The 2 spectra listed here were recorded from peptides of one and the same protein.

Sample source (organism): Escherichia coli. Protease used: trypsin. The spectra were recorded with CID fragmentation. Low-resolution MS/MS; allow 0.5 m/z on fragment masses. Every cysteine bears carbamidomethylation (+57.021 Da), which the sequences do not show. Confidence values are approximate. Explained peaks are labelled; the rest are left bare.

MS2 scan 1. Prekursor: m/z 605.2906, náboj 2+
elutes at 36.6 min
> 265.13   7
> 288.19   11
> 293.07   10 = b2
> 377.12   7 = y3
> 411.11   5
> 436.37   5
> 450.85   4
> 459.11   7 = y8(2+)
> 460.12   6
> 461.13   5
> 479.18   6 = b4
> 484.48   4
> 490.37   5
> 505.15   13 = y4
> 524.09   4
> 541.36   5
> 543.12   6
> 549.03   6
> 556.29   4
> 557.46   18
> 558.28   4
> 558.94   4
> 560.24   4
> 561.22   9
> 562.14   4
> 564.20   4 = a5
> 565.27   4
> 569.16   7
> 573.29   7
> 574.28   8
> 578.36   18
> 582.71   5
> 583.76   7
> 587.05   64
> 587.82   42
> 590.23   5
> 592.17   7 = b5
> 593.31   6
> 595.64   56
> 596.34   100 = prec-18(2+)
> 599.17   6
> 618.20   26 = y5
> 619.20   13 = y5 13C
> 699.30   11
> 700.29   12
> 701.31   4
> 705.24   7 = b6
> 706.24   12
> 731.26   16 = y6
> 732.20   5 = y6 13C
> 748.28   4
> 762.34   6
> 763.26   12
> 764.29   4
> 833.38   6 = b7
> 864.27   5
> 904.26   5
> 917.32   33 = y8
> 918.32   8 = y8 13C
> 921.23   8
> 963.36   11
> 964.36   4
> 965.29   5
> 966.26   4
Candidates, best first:
1. YEGEIIQSDR - very strong

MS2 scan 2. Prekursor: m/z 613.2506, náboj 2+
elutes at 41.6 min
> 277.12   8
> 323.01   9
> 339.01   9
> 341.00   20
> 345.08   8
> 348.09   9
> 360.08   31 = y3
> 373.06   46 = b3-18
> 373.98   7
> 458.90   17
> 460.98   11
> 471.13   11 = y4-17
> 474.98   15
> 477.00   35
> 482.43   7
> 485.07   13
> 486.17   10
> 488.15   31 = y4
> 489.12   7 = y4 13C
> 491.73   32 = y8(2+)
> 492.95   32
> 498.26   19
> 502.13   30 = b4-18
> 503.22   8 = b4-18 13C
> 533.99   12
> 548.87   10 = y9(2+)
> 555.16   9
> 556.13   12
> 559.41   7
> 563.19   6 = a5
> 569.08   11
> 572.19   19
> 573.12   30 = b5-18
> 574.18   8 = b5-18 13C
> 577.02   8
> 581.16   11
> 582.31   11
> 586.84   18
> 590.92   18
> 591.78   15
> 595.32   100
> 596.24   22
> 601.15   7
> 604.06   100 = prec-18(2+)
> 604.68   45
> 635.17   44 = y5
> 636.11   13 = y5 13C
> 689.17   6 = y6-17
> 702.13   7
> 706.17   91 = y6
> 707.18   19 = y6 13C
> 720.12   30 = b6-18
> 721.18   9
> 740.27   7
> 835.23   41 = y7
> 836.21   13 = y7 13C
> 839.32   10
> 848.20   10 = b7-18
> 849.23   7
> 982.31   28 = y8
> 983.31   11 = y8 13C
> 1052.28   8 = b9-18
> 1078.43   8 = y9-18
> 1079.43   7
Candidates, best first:
1. ENFEAM(ox)QGFH - very strong

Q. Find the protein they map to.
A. Lactaldehyde dehydrogenase (aldA, P25553).

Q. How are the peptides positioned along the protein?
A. YEGEIIQSDR (122-131), ENFEAMQGFH (440-449).

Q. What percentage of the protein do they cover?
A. Covered: 20 of 479 residues = 4%.